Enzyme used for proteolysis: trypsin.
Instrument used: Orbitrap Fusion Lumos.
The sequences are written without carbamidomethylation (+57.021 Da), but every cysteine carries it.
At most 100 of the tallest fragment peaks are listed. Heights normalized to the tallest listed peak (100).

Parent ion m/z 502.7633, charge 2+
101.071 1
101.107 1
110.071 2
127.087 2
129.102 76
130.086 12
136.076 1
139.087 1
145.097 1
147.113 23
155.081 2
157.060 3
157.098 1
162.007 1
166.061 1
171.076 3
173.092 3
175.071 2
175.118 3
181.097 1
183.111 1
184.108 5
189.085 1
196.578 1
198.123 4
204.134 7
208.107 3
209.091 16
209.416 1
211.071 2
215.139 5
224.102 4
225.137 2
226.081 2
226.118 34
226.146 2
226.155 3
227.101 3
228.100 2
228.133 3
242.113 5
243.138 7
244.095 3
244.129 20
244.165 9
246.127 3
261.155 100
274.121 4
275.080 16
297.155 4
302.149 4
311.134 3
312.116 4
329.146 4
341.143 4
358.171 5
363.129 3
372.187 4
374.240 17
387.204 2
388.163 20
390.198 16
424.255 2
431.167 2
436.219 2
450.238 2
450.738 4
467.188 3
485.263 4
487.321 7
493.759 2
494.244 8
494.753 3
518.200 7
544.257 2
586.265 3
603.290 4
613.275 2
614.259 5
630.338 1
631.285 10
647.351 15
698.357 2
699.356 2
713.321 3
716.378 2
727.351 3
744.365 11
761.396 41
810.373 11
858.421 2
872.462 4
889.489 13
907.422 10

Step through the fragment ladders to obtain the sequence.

Precursor (2+) at m/z 502.7633: neutral mass 1003.512 Da.

y ions: C-terminus first, starting mass water plus a proton (19.018):
y1 147.113: +128.095 = K
y2 261.155: +114.042 = N
y3 374.240: +113.085 = L/I
y4 487.321: +113.081 = L/I
y5 647.351: +160.030 = C(+57.02)
y6 761.396: +114.045 = N
y7 889.489: +128.093 = K
From the final y ion to the whole peptide (MH+): 115.03 = D

Starting from a proton (1.007), the b series reads from the N-terminus:
b2 244.129: +243.122 = a mass that would fit D + K, or R + S
b3 358.171: +114.042 = N
b4 518.200: +160.029 = C(+57.02)
b5 631.285: +113.085 = L/I
b6 744.365: +113.080 = L/I
Going from the last b ion to the whole peptide (MH+ minus water): 242.14 = a mass that would fit E + L/I, or K + N

Match = DKNCIINK, mass (calc.) = 1003.512 Da. Caveat: nothing in these steps tells L from I.

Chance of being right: 0.99
Labelled peaks:
101.107,imm. K
129.102,y1-H2O
130.086,y1-NH3
147.113,y1
226.118,b2-H2O
227.101,b2-NH3
228.133,internal-IN
244.129,b2
244.165,y4(2+)
246.127,internal-CI-CO
261.155,y2
274.121,internal-CI
275.080,internal-NC
341.143,b3-NH3
358.171,b3
374.240,y3
387.204,internal-CII
388.163,internal-NCI
487.321,y4
493.759,p-H2O(2+)
494.244,p-NH3(2+)
518.200,b4
603.290,a5
613.275,b5-H2O
614.259,b5-NH3
631.285,b5
647.351,y5
716.378,a6
744.365,b6
761.396,y6
872.462,y7-NH3
889.489,y7